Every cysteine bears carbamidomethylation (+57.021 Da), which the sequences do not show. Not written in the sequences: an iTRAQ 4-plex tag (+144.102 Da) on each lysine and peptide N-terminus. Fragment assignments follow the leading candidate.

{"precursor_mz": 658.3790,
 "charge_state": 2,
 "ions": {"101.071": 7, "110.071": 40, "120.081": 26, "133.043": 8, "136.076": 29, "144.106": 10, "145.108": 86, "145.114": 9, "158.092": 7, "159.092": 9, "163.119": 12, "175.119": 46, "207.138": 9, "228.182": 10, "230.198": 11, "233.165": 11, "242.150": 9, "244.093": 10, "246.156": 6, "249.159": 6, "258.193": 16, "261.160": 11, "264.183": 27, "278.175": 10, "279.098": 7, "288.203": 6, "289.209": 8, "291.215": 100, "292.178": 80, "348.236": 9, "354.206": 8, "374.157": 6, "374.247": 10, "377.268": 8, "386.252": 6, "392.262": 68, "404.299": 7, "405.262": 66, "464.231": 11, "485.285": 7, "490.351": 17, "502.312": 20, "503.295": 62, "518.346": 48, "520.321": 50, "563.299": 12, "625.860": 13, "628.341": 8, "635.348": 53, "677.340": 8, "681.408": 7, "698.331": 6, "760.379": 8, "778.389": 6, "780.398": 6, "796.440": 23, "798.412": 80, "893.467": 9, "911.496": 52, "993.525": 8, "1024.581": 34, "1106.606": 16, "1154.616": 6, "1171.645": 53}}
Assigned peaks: 291.215 y1, 392.262 y2, 520.321 y3, 635.348 y4, 798.412 y5, 911.496 y6, 1024.581 y7, 292.178 b1, 405.262 b2, 518.346 b3, 681.408 b4, 796.440 b5, 502.312 y3-H2O, 503.295 y3-NH3, 780.398 y5-H2O, 264.183 a1, 377.268 a2, 490.351 a3, 244.093 DQ internal, 279.098 YD internal, 101.071 Q immonium, 120.081 F immonium, 136.076 Y immonium, 145.108 whole tag
What it could be:
1) FLLYDQTK [0.99]
Mods: only the fixed ones | Intensity explained: 67% | Backbone bonds with an ion: 7 of 7 | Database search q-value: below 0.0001 | Protein: Polymerase delta-interacting protein 2 (Poldip2, Q91VA6) | Protein positions: 200-207 | Species: Mus musculus | Observed mass: 1314.743 Da | Order not shown by the fragments: none

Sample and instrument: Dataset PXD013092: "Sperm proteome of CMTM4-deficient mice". Derived from Mus musculus. Experimental condition: material: sperm; itraq mix: Cmtm4 knockout and wild type. The proteins had been digested by trypsin. Mass spectrometer: Q Exactive.